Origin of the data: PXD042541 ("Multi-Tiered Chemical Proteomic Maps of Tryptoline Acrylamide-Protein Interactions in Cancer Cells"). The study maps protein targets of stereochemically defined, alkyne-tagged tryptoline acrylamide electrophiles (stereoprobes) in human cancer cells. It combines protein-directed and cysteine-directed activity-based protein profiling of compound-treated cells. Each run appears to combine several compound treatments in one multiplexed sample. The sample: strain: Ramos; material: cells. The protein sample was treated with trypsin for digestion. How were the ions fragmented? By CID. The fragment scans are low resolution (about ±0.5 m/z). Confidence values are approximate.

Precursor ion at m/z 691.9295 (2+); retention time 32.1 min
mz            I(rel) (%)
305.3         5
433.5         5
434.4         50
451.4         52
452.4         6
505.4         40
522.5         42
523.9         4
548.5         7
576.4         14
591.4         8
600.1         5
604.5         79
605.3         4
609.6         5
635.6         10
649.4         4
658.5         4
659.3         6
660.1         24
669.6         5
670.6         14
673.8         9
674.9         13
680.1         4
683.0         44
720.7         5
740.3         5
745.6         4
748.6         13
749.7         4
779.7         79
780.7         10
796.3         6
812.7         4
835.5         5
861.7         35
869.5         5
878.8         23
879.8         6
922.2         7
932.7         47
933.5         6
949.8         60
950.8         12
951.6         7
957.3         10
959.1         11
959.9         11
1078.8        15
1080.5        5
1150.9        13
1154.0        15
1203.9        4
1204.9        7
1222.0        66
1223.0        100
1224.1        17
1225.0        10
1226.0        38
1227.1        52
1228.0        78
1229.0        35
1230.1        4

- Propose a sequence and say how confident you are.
  (tmtpro)-EAVSGLAK(tmtpro) (98%)

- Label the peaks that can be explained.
  433.5 y1-H2O+, 434.4 b1+, 451.4 y1+, 452.4 y1+ isotope, 505.4 b2+, 522.5 y2+, 576.4 a3+, 604.5 b3+, 605.3 b3+ isotope, 635.6 y3+, 683.0 precursor-H2O++, 720.7 a5+, 748.6 b5+, 749.7 b5+ isotope, 779.7 y5+, 780.7 y5+ isotope, 861.7 b6+, 878.8 y6+, 879.8 y6+ isotope, 932.7 b7+, 933.5 b7+ isotope, 949.8 y7+, 950.8 y7+ isotope

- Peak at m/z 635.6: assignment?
  m/z: 635.6 | Ion: y3+ | Description: the last 3 residues (LAK), charge 1+